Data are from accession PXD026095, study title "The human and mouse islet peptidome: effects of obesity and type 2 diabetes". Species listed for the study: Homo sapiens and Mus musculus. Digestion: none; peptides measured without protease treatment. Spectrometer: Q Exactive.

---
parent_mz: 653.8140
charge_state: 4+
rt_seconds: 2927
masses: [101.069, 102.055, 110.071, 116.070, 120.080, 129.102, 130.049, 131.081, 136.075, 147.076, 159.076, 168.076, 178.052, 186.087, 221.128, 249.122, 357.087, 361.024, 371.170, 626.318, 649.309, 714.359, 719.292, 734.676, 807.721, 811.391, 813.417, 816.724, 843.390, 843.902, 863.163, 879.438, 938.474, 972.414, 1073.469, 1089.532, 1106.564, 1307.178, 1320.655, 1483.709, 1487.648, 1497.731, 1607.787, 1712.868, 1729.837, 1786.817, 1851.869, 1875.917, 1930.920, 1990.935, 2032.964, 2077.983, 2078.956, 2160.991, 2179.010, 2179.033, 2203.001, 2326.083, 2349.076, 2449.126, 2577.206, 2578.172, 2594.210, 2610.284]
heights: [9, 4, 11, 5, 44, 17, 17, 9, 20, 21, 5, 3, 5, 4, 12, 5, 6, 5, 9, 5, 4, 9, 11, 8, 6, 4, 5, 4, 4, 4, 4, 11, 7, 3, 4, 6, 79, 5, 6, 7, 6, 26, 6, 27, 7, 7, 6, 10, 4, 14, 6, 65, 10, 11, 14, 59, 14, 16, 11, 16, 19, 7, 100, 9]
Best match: QGTFTSDYSKYLDSRRAQDFVQ
Estimated confidence: 99%
Close rivals: nothing close
Formula: C114H170N32O39
Theoretical neutral mass: 2611.2303 Da
Intensity explained: 61%
Cleavages seen: 11 of 21
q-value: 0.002
Measured neutral mass: 2611.227 Da
Order not shown by the fragments: Q1-G2, Y11-D13, S14-V21
Peak identities:
ion	m/z
y(1)	147.076
y(9)	1106.564
y(12)	1497.731
y(13)^2	813.417
y(14)	1712.868
y(15)	1875.917
y(15)^2	938.474
y(16)	1990.935
y(17)	2077.983
y(18)	2179.033
y(19)	2326.083
b(2)	186.087
y(1)-17	130.049
y(9)-17	1089.532
y(18)-18	2160.991
b(2)-18	168.076
b(7)-18	719.292
b(19)-17	2203.001
b(20)-18	2349.076
b(21)-17	2449.126
a(1)	101.069
prec-18^4	649.309
int. GT-28	131.081
int. GT	159.076
int. TF-28	221.128
int. TF	249.122
imm. F	120.080
imm. Y	136.075